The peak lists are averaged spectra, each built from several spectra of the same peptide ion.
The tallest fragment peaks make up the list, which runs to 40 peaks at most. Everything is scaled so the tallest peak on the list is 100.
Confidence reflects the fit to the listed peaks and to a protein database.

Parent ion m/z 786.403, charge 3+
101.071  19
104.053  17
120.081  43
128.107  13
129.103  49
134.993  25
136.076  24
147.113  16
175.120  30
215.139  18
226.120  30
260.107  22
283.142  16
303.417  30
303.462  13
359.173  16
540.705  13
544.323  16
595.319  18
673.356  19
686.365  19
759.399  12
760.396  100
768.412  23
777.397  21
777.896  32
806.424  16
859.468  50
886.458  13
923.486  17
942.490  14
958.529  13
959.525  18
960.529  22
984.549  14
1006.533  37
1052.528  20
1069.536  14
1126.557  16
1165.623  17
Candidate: VGKEM(+15.99)FTLFGPQFVSELQQR
Confidence in the match: probable
Elemental formula: C107H165N27O31S
Calculated mass: 2356.1886 Da
Matched intensity: 53%
Residues whose order the peaks leave open: V1-F9, P11-Q12, L17-Q19
Peak annotations:
101.071  19 imm. Q
104.053  17 imm. M
120.081  43 imm. F
128.107  13 ?
129.103  49 a2
134.993  25 ?
136.076  24 ?
147.113  16 ?
175.120  30 y1
215.139  18 internal TL
226.120  30 internal PQ
260.107  22 ?
283.142  16 internal GPQ
303.417  30 ?
303.462  13 ?
359.173  16 ?
540.705  13 ?
544.323  16 y4
595.319  18 ?
673.356  19 y5
686.365  19 ?
759.399  12 ?
760.396  100 y6
768.412  23 ?
777.397  21 ?
777.896  32 ?
806.424  16 ?
859.468  50 y7
886.458  13 ?
923.486  17 ?
942.490  14 ?
958.529  13 ?
959.525  18 ?
960.529  22 ?
984.549  14 ?
1006.533  37 y8
1052.528  20 b9-NH3
1069.536  14 b9
1126.557  16 b10
1165.623  17 ?

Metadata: The analysed material came from Escherichia coli. Fragmentation method: HCD.